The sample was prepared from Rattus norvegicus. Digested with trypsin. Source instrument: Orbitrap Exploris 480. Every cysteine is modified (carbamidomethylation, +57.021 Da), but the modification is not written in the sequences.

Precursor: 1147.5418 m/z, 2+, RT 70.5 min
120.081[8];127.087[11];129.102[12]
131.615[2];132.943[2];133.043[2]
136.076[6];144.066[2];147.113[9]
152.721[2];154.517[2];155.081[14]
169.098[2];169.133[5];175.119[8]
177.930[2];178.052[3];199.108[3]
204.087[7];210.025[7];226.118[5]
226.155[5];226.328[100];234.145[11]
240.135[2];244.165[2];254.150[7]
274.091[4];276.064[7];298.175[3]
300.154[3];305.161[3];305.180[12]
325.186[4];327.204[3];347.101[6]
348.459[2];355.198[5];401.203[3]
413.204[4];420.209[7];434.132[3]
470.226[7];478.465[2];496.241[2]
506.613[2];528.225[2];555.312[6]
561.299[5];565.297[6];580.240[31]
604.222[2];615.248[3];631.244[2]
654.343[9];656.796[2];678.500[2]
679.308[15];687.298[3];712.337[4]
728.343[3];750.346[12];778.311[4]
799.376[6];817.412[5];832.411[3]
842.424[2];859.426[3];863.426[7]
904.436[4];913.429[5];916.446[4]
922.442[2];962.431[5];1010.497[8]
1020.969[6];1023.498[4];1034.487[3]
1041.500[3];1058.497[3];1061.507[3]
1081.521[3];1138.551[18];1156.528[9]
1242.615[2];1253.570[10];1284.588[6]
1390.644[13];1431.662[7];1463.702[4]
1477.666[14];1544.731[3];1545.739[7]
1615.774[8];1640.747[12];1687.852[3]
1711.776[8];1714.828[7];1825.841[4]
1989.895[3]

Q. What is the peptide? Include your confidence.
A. GPVTDLAYSHDGAFLAVCDASK
Estimated confidence: confident

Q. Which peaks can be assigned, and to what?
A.
147.113,y1
234.145,y2
305.180,y3
420.209,y4
580.240,y5
679.308,y6
750.346,y7
863.426,y8
1010.497,y9
1081.521,y10
1138.551,y11
1253.570,y12
1390.644,y13
1477.666,y14
1640.747,y15
1711.776,y16
1020.969,y19^2
155.081,b2
254.150,b3
355.198,b4
470.226,b5
654.343,b7
817.412,b8
904.436,b9
1041.500,b10
1156.528,b11
1284.588,b13
1431.662,b14
1544.731,b15
1615.774,b16
1714.828,b17
1989.895,b19
129.102,y1-18
1061.507,y20-18^2
565.297,b6-18
1023.498,b10-18
799.376,b16-18^2
127.087,a2
226.155,a3
327.204,a4
276.064,CD internal
298.175,PVT internal
300.154,DLA internal
347.101,CDA internal
401.203,TDLA internal
413.204,PVTD internal
434.132,CDAS internal
120.081,F immonium
133.043,C(cam) immonium
136.076,Y immonium